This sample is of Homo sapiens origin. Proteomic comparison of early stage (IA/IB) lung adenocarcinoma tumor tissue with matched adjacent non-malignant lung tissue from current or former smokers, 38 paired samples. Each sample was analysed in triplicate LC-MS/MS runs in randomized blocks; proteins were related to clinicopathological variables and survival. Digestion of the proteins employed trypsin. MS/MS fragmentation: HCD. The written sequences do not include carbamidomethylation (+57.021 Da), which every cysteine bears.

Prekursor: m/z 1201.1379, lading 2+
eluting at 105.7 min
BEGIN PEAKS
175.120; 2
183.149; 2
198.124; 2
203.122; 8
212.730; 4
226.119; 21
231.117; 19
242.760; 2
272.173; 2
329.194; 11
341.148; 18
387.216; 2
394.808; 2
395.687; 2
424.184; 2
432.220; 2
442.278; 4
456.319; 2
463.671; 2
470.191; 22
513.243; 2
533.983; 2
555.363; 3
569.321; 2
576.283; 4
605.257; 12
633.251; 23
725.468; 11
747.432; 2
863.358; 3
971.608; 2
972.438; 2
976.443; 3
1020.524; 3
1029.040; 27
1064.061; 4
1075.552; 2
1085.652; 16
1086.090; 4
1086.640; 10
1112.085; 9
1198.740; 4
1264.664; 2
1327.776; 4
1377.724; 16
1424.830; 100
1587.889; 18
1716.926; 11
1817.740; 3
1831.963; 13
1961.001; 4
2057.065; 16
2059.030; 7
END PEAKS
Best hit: VMIPQDEYPEINFVGLLIGPR isolated at M+1
Chance of being right: 0.90
Mods: none
Bonds covered: 16 of 20
Protein match: Splicing factor 1 (SF1, Q15637)
Protein positions: 140-160
Species: Homo sapiens
Precursor neutral mass: 2400.261 Da (M+1 peak)
Residues the ladder does not order: V1-M2, P4-Q5, F13-V14, G15-L16
Peak identities: y1 = 175.120, int PQ-28 = 198.124, a2 = 203.122, int PQ = 226.119, b2 = 231.117, y2 = 272.173, y3 = 329.194, int PQD = 341.148, y4 = 442.278, int PQDE = 470.191, y5 = 555.363, int PQDEY = 633.251, y7 = 725.468, y9 = 971.608, b8 = 976.443, y18-17^2 = 1020.524, y18^2 = 1029.040, y10 = 1085.652, y11 = 1198.740, y12 = 1327.776, y13 = 1424.830, y14 = 1587.889, y15 = 1716.926, y16 = 1831.963, y18 = 2057.065